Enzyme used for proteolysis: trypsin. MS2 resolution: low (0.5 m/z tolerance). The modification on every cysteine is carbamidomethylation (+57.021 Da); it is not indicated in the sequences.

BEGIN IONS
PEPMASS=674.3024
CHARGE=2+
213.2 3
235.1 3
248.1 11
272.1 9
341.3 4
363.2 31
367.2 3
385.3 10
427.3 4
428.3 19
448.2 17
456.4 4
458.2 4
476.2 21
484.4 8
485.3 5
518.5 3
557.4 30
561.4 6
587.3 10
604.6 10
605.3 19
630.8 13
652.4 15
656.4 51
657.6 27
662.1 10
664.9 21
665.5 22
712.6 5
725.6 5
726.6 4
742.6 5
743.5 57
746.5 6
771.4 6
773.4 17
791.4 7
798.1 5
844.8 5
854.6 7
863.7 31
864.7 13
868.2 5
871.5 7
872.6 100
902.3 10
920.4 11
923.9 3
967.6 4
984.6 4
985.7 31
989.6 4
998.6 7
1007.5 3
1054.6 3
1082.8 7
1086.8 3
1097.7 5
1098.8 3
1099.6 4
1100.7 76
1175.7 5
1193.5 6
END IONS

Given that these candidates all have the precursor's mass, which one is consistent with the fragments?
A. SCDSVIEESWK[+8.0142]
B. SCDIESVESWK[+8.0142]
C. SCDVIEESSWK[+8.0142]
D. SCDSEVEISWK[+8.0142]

Candidate B, SCDIESVESWK[+8.0142].

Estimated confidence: 0.99
Peak identities: 341.3 [y2] | 428.3 [y3] | 557.4 [y4] | 656.4 [y5] | 743.5 [y6] | 872.6 [y7] | 985.7 [y8] | 1100.7 [y9] | 630.8 [y10^2+] | 248.1 [b2] | 363.2 [b3] | 476.2 [b4] | 605.3 [b5] | 791.4 [b7] | 920.4 [b8] | 1007.5 [b9] | 1193.5 [b10] | 725.6 [y6-H2O] | 854.6 [y7-H2O] | 967.6 [y8-H2O] | 484.4 [y8-H2O^2+] | 458.2 [b4-H2O] | 587.3 [b5-H2O] | 773.4 [b7-H2O] | 989.6 [b9-H2O] | 448.2 [a4] | 665.5 [p-H2O^2+] | 657.6 [y5 M+1]